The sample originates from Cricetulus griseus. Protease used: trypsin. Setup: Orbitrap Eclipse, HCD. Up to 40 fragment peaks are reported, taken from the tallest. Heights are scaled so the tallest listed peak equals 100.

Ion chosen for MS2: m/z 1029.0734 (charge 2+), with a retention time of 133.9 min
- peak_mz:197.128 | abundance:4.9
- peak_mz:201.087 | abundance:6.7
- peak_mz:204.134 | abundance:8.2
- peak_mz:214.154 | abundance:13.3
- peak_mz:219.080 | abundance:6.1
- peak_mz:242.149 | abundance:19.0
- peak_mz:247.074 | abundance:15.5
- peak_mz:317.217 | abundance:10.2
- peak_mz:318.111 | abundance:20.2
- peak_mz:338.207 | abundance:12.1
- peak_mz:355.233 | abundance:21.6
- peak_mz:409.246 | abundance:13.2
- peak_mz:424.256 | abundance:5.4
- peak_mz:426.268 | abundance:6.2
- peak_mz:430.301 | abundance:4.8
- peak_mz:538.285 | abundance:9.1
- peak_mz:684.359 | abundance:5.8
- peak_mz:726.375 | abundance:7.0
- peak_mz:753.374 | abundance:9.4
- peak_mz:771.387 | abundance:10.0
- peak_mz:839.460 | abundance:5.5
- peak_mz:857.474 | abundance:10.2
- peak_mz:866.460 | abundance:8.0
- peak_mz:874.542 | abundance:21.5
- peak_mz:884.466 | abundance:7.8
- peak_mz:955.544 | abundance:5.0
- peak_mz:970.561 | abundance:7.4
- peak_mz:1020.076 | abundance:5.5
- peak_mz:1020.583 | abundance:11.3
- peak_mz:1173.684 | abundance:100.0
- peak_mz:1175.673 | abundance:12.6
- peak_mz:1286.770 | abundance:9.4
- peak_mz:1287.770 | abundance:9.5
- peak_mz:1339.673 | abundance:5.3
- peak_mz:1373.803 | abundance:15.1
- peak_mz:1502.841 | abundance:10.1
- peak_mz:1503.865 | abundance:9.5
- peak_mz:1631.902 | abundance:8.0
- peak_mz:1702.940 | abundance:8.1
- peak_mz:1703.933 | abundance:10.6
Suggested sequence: QLLAEESLPTTPFSLILGK
Confidence: 99%
Mods: none
Chemical formula: C95H157N21O29
Calculated monoisotopic mass: 2056.1456 Da
Error: -6.5 ppm
Explained intensity: 71%
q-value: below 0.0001
Observed mass: 2056.132 Da
Order not fixed by the main ion series: Q1-L2, P9-T11, P12-L15, G18-K19
Labelled peaks: 201.087: internal AE | 204.134: y2 | 214.154: a2 | 242.149: b2 | 317.217: y3 | 338.207: b3-NH3 | 355.233: b3 | 409.246: b4-NH3 | 426.268: b4 | 430.301: y4 | 538.285: b5-NH3 | 684.359: b6 | 753.374: b7-H2O | 771.387: b7 | 866.460: b8-H2O | 874.542: y8 | 884.466: b8 | 1020.076: prec-H2O²⁺ | 1020.583: prec-H2O²⁺ M+1 | 1173.684: y11 | 1286.770: y12 | 1287.770: y12 M+1 | 1373.803: y13 | 1502.841: y14